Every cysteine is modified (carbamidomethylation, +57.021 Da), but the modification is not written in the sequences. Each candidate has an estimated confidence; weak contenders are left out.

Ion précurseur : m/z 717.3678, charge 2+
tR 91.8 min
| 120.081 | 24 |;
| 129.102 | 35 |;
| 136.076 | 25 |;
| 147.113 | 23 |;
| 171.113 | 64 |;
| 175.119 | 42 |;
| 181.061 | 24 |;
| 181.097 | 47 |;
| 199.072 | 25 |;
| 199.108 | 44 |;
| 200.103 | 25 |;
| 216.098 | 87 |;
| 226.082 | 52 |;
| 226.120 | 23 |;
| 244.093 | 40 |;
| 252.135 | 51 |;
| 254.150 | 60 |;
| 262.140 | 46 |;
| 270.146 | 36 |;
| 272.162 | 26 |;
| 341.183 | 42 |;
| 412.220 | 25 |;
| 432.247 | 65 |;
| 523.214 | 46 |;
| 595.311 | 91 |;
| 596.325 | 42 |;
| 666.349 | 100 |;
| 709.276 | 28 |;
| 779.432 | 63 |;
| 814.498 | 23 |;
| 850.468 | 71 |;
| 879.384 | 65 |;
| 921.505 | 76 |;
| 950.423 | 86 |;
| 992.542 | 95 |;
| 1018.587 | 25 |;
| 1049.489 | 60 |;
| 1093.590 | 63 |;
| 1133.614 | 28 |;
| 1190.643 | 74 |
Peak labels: {"175.119": "y1", "523.214": "y4", "709.276": "y6", "879.384": "y8", "950.423": "y9", "1049.489": "y10", "272.162": "b3", "254.150": "b3-H2O", "244.093": "internal-ADG"}
Match: LSAIVAGIADGCMR
Confidence in the match: confident, 99%
Close rivals: none close
Modified residues: only the fixed ones | Mass error: +3.1 ppm | Cleavages seen: 7 of 13 | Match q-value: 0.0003 | Protein match: Phosphoribosylformylglycinamidine cyclo-ligase (purM, I6Y4V6) | Measured neutral mass: 1432.721 Da | Stretches of unproven order: L1-A3, G7-I8, A9-D10, G11-M13

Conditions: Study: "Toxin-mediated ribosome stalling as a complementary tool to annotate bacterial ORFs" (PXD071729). Species sampled: Mycobacterium tuberculosis H37Rv. Digest: trypsin. The experiment used Orbitrap Eclipse as its mass spectrometer.